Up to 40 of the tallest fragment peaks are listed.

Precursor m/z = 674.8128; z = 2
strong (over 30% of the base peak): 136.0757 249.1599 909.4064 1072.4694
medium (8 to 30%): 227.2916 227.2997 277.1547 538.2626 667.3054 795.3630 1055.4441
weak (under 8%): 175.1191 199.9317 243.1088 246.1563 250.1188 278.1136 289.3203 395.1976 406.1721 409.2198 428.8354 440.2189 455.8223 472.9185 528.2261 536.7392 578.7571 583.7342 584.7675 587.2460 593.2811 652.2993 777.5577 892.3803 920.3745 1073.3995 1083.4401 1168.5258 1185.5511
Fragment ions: [(175.1191, "y1"), (246.1563, "y2"), (409.2198, "y3"), (538.2626, "y4"), (667.3054, "y5"), (795.3630, "y6"), (909.4064, "y7"), (1072.4694, "y8"), (536.7392, "y8++"), (1185.5511, "y9"), (593.2811, "y9++"), (277.1547, "b2"), (440.2189, "b3"), (892.3803, "y7-NH3"), (1055.4441, "y8-NH3"), (528.2261, "y8-NH3++"), (1168.5258, "y9-NH3"), (584.7675, "y9-NH3++"), (249.1599, "a2"), (243.1088, "int(NQ)"), (250.1188, "int(YN-CO)"), (278.1136, "int(YN)"), (406.1721, "int(YNQ)"), (136.0757, "imm(Y)")]
Putative peptide: YIYNQEEYAR 99%
Modified residues: none
Theoretical neutral mass: 1347.6095 Da
Share of listed intensity explained: 86%
Bond coverage: 9 of 9
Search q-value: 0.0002
Protein match: HLA class II histocompatibility antigen, DR beta 4 chain (HLA-DRB4, P13762)
Location: 59-68
Stretches of unproven order: none

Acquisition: Sample species: Homo sapiens. The protease used was trypsin. Instrument: Orbitrap Exploris 480, HCD.